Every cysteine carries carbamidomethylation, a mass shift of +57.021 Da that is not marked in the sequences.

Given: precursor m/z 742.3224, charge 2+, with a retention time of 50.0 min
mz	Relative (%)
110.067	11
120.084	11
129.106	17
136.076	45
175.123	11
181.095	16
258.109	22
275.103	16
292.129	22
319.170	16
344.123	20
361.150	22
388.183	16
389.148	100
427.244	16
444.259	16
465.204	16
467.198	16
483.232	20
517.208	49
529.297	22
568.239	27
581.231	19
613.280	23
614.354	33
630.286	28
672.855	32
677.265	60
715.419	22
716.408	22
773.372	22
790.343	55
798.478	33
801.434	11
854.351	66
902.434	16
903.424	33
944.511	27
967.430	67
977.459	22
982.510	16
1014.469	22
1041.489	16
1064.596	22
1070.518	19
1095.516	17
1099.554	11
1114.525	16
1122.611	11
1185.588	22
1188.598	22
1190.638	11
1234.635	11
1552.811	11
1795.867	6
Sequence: [-17.0265]-QNYQLLCM[+15.9949]DGSR
Conf.: probable
PTMs: cyclisation to pyroglutamate on the N-terminus and oxidation on M8
Theoretical neutral mass: 1482.6231 Da
Error: +4.8 ppm
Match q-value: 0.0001
Peak identities: 136.076 (Y immonium), 319.170 (y3), 361.150 (a3), 389.148 (b3), 517.208 (b4), 581.231 (y5), 630.286 (b5), 677.265 (y6-CH4SO), 854.351 (y7), 967.430 (y8)

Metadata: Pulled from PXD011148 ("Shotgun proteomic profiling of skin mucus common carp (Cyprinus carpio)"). Species sampled: Cyprinus carpio. Sample conditions: material: skin mucus; treatment: Ichthyophthirius multifiliis exposure by cohabitation; time: 1 day post-exposure; group: exposed 1 day. Enzymatic digestion was performed using trypsin. The mass spectrometer was TripleTOF 5600.